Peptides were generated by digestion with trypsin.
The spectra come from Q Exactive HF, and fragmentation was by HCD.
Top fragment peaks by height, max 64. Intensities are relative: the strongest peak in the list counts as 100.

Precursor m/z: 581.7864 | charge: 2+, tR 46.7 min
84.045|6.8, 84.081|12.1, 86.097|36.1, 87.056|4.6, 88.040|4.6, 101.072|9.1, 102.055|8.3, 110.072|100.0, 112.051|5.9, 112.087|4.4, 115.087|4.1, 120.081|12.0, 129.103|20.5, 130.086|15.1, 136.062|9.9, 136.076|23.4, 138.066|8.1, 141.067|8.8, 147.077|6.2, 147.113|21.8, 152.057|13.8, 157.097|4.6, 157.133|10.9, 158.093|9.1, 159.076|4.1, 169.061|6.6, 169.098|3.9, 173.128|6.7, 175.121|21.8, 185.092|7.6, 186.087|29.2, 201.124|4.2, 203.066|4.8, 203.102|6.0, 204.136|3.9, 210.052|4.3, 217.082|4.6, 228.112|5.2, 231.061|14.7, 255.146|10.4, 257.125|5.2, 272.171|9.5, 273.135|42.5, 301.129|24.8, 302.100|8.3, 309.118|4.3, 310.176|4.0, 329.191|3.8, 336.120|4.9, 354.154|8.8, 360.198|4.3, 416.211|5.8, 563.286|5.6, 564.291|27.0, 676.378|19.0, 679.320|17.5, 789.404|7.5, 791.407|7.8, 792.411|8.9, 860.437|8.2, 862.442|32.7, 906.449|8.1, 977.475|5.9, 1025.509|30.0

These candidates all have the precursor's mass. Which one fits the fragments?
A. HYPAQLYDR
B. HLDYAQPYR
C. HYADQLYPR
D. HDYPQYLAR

C fits best. Looking at matched b and y ions, we get 4 for A, 3 for B, 7 for C and 2 for D.

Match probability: 99%
Fragment ions:
84.045 imm(Q-NH3)
86.097 imm(L/I)
88.040 imm(D)
101.072 imm(Q)
110.072 imm(H)
112.087 imm(R-NH3)
136.076 imm(Y)
158.093 y1-NH3
175.121 y1
255.146 y2-NH3
272.171 y2
273.135 a2
301.129 b2
354.154 b3-H2O
676.378 y5
791.407 y6
862.442 y7
1025.509 y8